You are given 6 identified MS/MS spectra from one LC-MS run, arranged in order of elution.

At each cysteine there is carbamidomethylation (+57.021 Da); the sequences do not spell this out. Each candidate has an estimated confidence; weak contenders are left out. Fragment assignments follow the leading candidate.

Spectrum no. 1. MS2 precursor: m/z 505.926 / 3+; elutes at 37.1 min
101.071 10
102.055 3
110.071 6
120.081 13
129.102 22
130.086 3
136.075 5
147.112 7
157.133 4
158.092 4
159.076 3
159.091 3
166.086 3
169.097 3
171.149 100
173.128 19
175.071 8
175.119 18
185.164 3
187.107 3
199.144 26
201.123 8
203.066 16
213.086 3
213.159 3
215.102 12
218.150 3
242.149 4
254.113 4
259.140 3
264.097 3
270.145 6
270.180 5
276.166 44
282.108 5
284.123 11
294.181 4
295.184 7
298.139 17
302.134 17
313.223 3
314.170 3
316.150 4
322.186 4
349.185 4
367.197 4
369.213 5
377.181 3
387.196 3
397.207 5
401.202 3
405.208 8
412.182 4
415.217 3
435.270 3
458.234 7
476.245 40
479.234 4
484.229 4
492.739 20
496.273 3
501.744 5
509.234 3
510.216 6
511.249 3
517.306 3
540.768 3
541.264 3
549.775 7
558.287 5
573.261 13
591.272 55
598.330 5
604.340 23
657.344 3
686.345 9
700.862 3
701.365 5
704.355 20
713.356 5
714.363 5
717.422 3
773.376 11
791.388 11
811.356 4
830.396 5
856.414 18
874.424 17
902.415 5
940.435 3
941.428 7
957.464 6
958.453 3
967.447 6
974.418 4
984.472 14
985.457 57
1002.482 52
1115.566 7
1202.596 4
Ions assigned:
| m/z | ion |
|---|---|
| 175.119 | y(1)+ +R |
| 276.166 | y(2)+ +T |
| 405.208 | y(3)+ +E |
| 476.245 | y(4)+ +A |
| 591.272 | y(5)+ +D |
| 704.355 | y(6)+ +L |
| 791.388 | y(7)+ +S |
| 874.424 | y(8)+ +T[Dehydrated] |
| 1002.482 | y(9)+ +Q |
| 501.744 | y(9)++ |
| 1115.566 | y(10)+ +L |
| 558.287 | y(10)++ |
| 1202.596 | y(11)+ +S |
| 199.144 | b(2)+ +VV |
| 314.170 | b(3)+ +D |
| 401.202 | b(4)+ +S |
| 158.092 | y(1)-NH3+ |
| 259.140 | y(2)-NH3+ |
| 387.196 | y(3)-H2O+ |
| 458.234 | y(4)-H2O+ |
| 573.261 | y(5)-H2O+ |
| 686.345 | y(6)-H2O+ |
| 773.376 | y(7)-H2O+ |
| 856.414 | y(8)-H2O+ |
| 984.472 | y(9)-H2O+ |
| 985.457 | y(9)-NH3+ |
| 492.739 | y(9)-H2O++ |
| 549.775 | y(10)-NH3++ |
| 496.273 | b(5)-H2O+ |
| 171.149 | a(2)+ |
| 173.128 | SL-CO internal |
| 175.071 | DS-CO internal |
| 187.107 | VD-CO internal |
| 201.123 | SL internal |
| 203.066 | DS internal |
| 215.102 | VD internal |
| 242.149 | LQ internal |
| 284.123 | VDS-H2O internal |
| 298.139 | DSL-H2O internal |
| 302.134 | VDS internal |
| 316.150 | DSL internal |
| 415.217 | VDSL internal |
| 101.071 | Imm-Q |
| 102.055 | Imm-E |
ID: VVDSLQT[Dehydrated]SLDAETR
Assignment confidence: fairly high, 85%
Monoisotopic mass: 1514.7577 Da

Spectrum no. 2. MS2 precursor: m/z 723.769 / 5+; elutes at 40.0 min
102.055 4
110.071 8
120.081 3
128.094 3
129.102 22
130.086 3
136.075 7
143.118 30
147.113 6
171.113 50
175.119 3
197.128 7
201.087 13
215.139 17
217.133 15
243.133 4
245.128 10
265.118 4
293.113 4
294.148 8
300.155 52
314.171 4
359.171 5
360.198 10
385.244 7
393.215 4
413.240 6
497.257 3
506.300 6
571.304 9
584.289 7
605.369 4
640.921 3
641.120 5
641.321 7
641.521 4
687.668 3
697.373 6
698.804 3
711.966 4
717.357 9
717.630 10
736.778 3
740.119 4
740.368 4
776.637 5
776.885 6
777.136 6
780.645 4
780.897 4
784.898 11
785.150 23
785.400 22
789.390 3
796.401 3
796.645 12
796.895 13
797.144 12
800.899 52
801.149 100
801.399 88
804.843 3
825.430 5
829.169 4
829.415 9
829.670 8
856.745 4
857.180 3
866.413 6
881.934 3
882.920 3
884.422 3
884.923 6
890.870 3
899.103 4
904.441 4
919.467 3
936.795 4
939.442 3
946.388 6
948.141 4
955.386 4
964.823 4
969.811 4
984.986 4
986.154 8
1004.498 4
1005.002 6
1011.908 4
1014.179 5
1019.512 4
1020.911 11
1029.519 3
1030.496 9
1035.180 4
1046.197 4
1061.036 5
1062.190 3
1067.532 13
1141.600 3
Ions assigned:
| m/z | ion |
|---|---|
| 147.113 | y(1)+ +K |
| 294.148 | y(2)+ +M[Oxidation] |
| 393.215 | y(3)+ +V |
| 506.300 | y(4)+ +L |
| 605.369 | y(5)+ +V |
| 1141.600 | y(10)+ |
| 571.304 | y(10)++ |
| 904.441 | y(15)++ |
| 1004.498 | y(17)++ +SI |
| 1061.036 | y(18)++ +L |
| 948.141 | y(24)+++ |
| 986.154 | y(25)+++ +N |
| 1035.180 | y(26)+++ +F |
| 1067.532 | y(27)+++ +P |
| 171.113 | b(2)+ +VA |
| 300.155 | b(3)+ +E |
| 413.240 | b(4)+ +I |
| 129.102 | y(1)-H2O+ |
| 130.086 | y(1)-NH3+ |
| 143.118 | a(2)+ |
| 385.244 | a(4)+ |
| 314.171 | AEI internal |
| 359.171 | PFN internal |
| 102.055 | Imm-E |
| 110.071 | Imm-H |
| 120.081 | Imm-F |
| 136.075 | Imm-Y |
| 1005.002 | y(17)++ iso1 |
ID: VAEIPFNSTNKYQLSIHEREDSPQSHVLVM[Oxidation]K picked at isotope +2
Assignment confidence: high, 98%
Monoisotopic mass: 3611.8042 Da
Source protein: Sodium/potassium-transporting ATPase subunit alpha-2 (ATP1A2, P50993)

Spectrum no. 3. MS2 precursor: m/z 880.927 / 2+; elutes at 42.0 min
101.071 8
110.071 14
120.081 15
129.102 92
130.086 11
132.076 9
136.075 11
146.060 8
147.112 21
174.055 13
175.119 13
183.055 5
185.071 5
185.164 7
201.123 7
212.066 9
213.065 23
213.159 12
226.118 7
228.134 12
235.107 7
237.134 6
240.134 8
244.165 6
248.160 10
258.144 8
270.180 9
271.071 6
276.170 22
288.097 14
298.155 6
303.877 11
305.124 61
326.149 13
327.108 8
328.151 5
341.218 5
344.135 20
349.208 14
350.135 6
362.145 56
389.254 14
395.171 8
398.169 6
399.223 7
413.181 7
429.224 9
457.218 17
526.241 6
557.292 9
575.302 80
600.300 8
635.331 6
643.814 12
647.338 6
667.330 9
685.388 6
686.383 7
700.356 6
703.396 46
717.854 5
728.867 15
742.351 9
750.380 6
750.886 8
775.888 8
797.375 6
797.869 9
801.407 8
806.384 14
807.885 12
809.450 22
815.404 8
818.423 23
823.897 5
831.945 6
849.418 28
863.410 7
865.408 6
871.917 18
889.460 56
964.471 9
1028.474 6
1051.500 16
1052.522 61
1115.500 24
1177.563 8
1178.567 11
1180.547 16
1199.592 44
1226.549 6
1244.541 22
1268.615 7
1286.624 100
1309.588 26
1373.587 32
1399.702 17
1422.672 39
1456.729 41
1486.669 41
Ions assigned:
| m/z | ion |
|---|---|
| 147.112 | y(1)+ +K |
| 248.160 | y(2)+ +T |
| 349.208 | y(3)+ +T |
| 575.302 | y(5)+ +PE |
| 703.396 | y(6)+ +K |
| 818.423 | y(7)+ +D |
| 889.460 | y(8)+ +A |
| 1052.522 | y(9)+ +Y |
| 1199.592 | y(10)+ +F |
| 600.300 | y(10)++ |
| 1286.624 | y(11)+ +S |
| 643.814 | y(11)++ |
| 1399.702 | y(12)+ +L |
| 700.356 | y(12)++ |
| 1456.729 | y(13)+ +G |
| 728.867 | y(13)++ |
| 823.897 | y(14)++ +W[Trp->Kynurenin] |
| 305.124 | b(2)+ +NW[Trp->Kynurenin] |
| 362.145 | b(3)+ +G |
| 129.102 | y(1)-H2O+ |
| 130.086 | y(1)-NH3+ |
| 557.292 | y(5)-H2O+ |
| 685.388 | y(6)-H2O+ |
| 1268.615 | y(11)-H2O+ |
| 288.097 | b(2)-NH3+ |
| 344.135 | b(3)-H2O+ |
| 457.218 | b(4)-H2O+ |
| 871.917 | precursor-H2O++ |
| 201.123 | LS internal |
| 235.107 | SF internal |
| 240.134 | GLS-H2O internal |
| 258.144 | GLS internal |
| 328.151 | PET internal |
| 350.135 | YAD internal |
| 398.169 | SFY internal |
| 120.081 | Imm-F |
| 136.075 | Imm-Y |
ID: NW[Trp->Kynurenin]GLSFYADKPETTK
Assignment confidence: fairly high, 90%
Monoisotopic mass: 1759.8417 Da
Source protein: Alpha-1-acid glycoprotein 2 (ORM2, P19652)

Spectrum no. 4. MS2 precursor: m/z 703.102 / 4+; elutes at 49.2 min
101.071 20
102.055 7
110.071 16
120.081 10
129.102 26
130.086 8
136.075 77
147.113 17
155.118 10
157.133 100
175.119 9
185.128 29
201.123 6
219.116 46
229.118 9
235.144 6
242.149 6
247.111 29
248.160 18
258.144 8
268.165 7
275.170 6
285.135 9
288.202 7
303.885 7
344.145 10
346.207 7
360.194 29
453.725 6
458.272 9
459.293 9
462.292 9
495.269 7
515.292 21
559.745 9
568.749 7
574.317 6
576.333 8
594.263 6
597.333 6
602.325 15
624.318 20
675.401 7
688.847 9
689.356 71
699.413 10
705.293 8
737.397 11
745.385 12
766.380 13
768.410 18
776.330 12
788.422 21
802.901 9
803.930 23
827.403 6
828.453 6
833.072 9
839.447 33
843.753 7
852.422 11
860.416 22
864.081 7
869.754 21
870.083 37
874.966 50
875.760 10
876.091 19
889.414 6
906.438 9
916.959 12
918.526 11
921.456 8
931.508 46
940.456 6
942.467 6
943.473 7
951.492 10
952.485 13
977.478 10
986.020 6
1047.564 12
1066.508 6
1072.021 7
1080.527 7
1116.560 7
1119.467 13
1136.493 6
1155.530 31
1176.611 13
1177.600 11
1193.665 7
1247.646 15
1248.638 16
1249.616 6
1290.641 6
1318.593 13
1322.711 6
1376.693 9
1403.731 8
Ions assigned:
| m/z | ion |
|---|---|
| 147.113 | y(1)+ +K |
| 248.160 | y(2)+ +T |
| 462.292 | y(4)+ +TL |
| 576.333 | y(5)+ +N |
| 675.401 | y(6)+ +V |
| 918.526 | y(8)+ +DK |
| 1047.564 | y(9)+ +E |
| 1176.611 | y(10)+ +E |
| 1247.646 | y(11)+ +A |
| 1376.693 | y(12)+ +Q[Deamidated] |
| 688.847 | y(12)++ |
| 745.385 | y(13)++ +L |
| 802.901 | y(14)++ +D |
| 860.416 | y(15)++ +D |
| 916.959 | y(16)++ +L |
| 952.485 | y(17)++ +A |
| 1080.527 | y(19)++ +QQ |
| 766.380 | y(20)+++ +H |
| 833.072 | y(22)+++ +EA |
| 875.760 | y(23)+++ +Q |
| 185.128 | b(2)+ +AL |
| 906.438 | b(8)+ |
| 453.725 | b(8)++ |
| 977.478 | b(9)+ +A |
| 129.102 | y(1)-H2O+ |
| 130.086 | y(1)-NH3+ |
| 943.473 | y(17)-H2O++ |
| 1072.021 | y(19)-NH3++ |
| 889.414 | b(8)-NH3+ |
| 157.133 | a(2)+ |
| 344.145 | LDD internal |
| 101.071 | Imm-Q |
| 102.055 | Imm-E |
| 110.071 | Imm-H |
| 876.091 | y(23)+++ iso1 |
ID: ALQEAHQQALDDLQ[Deamidated]AEEDKVNTLTK
Assignment confidence: high, 99%
Monoisotopic mass: 2808.3777 Da
Source protein: Myosin-7 (MYH7, P12883)

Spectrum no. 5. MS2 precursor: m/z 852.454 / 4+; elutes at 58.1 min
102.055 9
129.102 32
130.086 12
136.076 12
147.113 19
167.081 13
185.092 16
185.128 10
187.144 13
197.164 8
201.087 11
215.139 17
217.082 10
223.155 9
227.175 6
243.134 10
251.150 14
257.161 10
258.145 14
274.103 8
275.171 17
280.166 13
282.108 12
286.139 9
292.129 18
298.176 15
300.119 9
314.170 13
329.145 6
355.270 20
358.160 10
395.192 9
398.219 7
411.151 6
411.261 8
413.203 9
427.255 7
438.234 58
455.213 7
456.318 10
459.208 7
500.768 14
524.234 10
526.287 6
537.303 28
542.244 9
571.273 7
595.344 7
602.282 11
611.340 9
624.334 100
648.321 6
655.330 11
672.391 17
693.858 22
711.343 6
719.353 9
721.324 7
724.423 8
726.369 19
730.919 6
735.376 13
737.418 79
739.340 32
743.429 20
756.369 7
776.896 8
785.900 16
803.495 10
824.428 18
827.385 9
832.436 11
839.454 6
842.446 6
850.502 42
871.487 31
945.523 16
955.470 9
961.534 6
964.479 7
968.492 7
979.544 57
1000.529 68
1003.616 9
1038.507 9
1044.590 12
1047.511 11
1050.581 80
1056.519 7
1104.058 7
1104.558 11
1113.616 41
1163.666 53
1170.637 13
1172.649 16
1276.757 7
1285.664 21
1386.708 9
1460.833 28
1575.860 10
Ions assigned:
| m/z | ion |
|---|---|
| 147.113 | y(1)+ +K |
| 275.171 | y(2)+ +Q |
| 438.234 | y(3)+ +Y |
| 537.303 | y(4)+ +V |
| 624.334 | y(5)+ +S |
| 737.418 | y(6)+ +L |
| 850.502 | y(7)+ +I |
| 979.544 | y(8)+ +E |
| 1050.581 | y(9)+ +A |
| 1163.666 | y(10)+ +I |
| 1276.757 | y(11)+ +I |
| 1460.833 | y(13)+ +PS |
| 730.919 | y(13)++ |
| 1575.860 | y(14)+ +D |
| 355.270 | b(3)+ +KII |
| 456.318 | b(4)+ +T |
| 672.391 | b(6)+ +SE |
| 743.429 | b(7)+ +A |
| 871.487 | b(8)+ +Q |
| 1000.529 | b(9)+ +E |
| 500.768 | b(9)++ |
| 1113.616 | b(10)+ +L |
| 1170.637 | b(11)+ +G |
| 1285.664 | b(12)+ +D |
| 1386.708 | b(13)+ +T |
| 693.858 | b(13)++ |
| 129.102 | y(1)-H2O+ |
| 130.086 | y(1)-NH3+ |
| 257.161 | y(2)-H2O+ |
| 258.145 | y(2)-NH3+ |
| 961.534 | y(8)-H2O+ |
| 735.376 | b(14)-H2O++ |
| 785.900 | b(15)-H2O++ |
| 842.446 | b(16)-H2O++ |
| 964.479 | b(18)-H2O++ |
| 1056.519 | b(20)-H2O++ |
| 167.081 | PS-H2O internal |
| 185.092 | PS internal |
| 185.128 | IA internal |
| 187.144 | IT-CO internal |
| 201.087 | EA internal |
| 215.139 | IT internal |
| 217.082 | SE internal |
| 227.175 | II internal |
| 243.134 | EL internal |
| 274.103 | GDT internal |
| 280.166 | PSI-H2O internal |
| 282.108 | DPS-H2O internal |
| 286.139 | LGD internal |
| 292.129 | YQ internal |
| 298.176 | PSI internal |
| 300.119 | DPS internal |
| 314.170 | IAE internal |
| 329.145 | EAQ internal |
| 358.160 | LED internal |
| 411.261 | PSII internal |
| 413.203 | DPSI internal |
| 427.255 | IIAE internal |
| 455.213 | LEDP internal |
| 459.208 | TLED internal |
| 611.340 | PSIIAE internal |
| 102.055 | Imm-E |
| 136.076 | Imm-Y |
ID: KIITSEAQELGDTTTLEDPSIIAEILSVYQK picked at isotope +1
Assignment confidence: high, 99%
Monoisotopic mass: 3404.7814 Da
Source protein: Acetyl-coenzyme A synthetase 2-like, mitochondrial (ACSS1, Q9NUB1)

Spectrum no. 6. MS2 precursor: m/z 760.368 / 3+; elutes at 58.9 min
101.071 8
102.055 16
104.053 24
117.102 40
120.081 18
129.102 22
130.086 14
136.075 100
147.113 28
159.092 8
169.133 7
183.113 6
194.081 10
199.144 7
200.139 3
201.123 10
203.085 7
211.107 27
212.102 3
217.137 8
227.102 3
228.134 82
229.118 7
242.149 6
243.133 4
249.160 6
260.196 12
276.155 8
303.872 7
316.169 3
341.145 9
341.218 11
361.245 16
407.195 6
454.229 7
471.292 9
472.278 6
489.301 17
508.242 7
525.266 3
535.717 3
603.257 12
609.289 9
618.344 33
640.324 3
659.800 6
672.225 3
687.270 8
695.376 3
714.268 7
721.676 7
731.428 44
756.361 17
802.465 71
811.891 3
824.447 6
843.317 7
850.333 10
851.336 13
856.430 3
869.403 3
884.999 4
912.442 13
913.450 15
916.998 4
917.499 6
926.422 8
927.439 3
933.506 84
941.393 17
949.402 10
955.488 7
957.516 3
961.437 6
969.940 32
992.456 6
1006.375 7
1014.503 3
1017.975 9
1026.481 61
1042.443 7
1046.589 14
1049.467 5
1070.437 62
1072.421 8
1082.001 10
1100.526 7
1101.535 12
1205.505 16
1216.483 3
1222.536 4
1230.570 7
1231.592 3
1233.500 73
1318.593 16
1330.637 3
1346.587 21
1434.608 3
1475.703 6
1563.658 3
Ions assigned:
| m/z | ion |
|---|---|
| 147.113 | y(1)+ +K |
| 260.196 | y(2)+ +I |
| 361.245 | y(3)+ +T |
| 489.301 | y(4)+ +Q |
| 618.344 | y(5)+ +E |
| 731.428 | y(6)+ +I |
| 802.465 | y(7)+ +A |
| 933.506 | y(8)+ +M |
| 1046.589 | y(9)+ +I |
| 1475.703 | y(12)+ +D[Cation:Na]EY |
| 811.891 | y(13)++ +F |
| 869.403 | y(14)++ +D |
| 926.422 | y(15)++ +N |
| 969.940 | y(16)++ +S |
| 1026.481 | y(17)++ +L |
| 228.134 | b(2)+ +VQ |
| 341.218 | b(3)+ +L |
| 941.393 | b(8)+ |
| 1070.437 | b(9)+ +E |
| 1233.500 | b(10)+ +Y |
| 1346.587 | b(11)+ +I |
| 129.102 | y(1)-H2O+ |
| 130.086 | y(1)-NH3+ |
| 471.292 | y(4)-H2O+ |
| 472.278 | y(4)-NH3+ |
| 1017.975 | y(17)-NH3++ |
| 1082.001 | y(18)-NH3++ |
| 211.107 | b(2)-NH3+ |
| 525.266 | b(5)-NH3+ |
| 1216.483 | b(10)-NH3+ |
| 200.139 | a(2)+ |
| 1042.443 | a(9)+ |
| 1205.505 | a(10)+ |
| 1318.593 | a(11)+ |
| 183.113 | LS-H2O internal |
| 201.123 | LS internal |
| 203.085 | MA internal |
| 242.149 | QL internal |
| 243.133 | IE internal |
| 316.169 | IMA internal |
| 101.071 | Imm-Q |
| 102.055 | Imm-E |
| 104.053 | Imm-M |
| 120.081 | Imm-F |
| 136.075 | Imm-Y |
ID: VQLSNDFDEYIMAIEQTIK plus a sodium ion in place of a proton (+21.982 Da), site not determined
Assignment confidence: fairly high, 90%
Source protein: Complement C3 (C3, P01024)

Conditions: In terms of species, the sample is from Homo sapiens. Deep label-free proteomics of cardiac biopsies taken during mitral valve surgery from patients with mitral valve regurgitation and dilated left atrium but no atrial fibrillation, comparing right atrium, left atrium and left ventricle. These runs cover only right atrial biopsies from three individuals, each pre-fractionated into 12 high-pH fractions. Sample conditions: material: right atrium biopsy; clinical group: mitral valve regurgitation; fraction: 3. Cleaved with trypsin. Acquisition details: instrument Q Exactive, fragmentation HCD.